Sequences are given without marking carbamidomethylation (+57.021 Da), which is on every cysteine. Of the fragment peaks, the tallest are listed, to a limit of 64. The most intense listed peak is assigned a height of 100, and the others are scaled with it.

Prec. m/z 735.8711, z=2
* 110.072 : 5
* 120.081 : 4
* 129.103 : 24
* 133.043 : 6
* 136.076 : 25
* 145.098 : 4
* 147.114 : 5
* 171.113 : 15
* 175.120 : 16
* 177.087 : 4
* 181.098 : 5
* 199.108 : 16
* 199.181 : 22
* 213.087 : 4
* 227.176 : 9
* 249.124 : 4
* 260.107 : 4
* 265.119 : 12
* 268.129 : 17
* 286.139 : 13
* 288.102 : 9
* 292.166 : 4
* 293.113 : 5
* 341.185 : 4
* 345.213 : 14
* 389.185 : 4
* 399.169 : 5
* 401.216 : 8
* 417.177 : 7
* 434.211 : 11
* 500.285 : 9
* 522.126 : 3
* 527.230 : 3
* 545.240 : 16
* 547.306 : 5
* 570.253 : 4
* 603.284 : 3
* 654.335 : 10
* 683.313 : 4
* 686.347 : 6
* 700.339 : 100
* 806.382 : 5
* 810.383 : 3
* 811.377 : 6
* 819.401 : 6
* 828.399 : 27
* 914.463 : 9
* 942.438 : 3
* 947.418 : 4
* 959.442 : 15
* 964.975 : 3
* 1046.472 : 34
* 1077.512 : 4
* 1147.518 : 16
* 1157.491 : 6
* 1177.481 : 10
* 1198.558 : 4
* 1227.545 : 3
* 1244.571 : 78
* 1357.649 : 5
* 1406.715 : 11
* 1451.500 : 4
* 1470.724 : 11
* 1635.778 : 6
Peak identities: y1 (175.12), y5 (603.28), y6 (700.34), y7 (828.40), y8 (959.44), y9 (1046.47), y10 (1147.52), y11 (1244.57), y12 (1357.65), b2 (227.18), y6-NH3 (683.31), y7-H2O (810.38), y7-NH3 (811.38), y11-NH3 (1227.55), a2 (199.18), internal PT-CO (171.11), internal PT-H2O (181.10), internal PT (199.11), internal MQ (260.11), internal PTS-H2O (268.13), internal PTS (286.14), internal PTSMQ (545.24)
Candidate: ILPTSMQPAS[Formyl]QNR
Confidence in the match: 0.85
Alternative assignments: nothing close
PTMs: formylation on S10
Error: -1.4 ppm
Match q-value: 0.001
Protein: Uncharacterized protein (SMACR_06292, A0A8S8ZWH9)
Location: 488-500
Precursor neutral mass: 1469.728 Da
Order not shown by the fragments: A9-N12

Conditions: The sample originates from Sordaria macrospora. Sample details: material: mycelium; medium: Sordaria Westergaard's medium with 50 nM biotin and 40 mg/L arginine; time: 4 days growth; treatment: biotin boost 10 µM, 30 min; extract: biotin affinity purification (Strep-Tactin). The proteins had been digested by trypsin. What were the spectra measured on? Q Exactive HF. These are deconvoluted peaks, so an ion of higher charge, the precursor included, can appear at its 1+ m/z.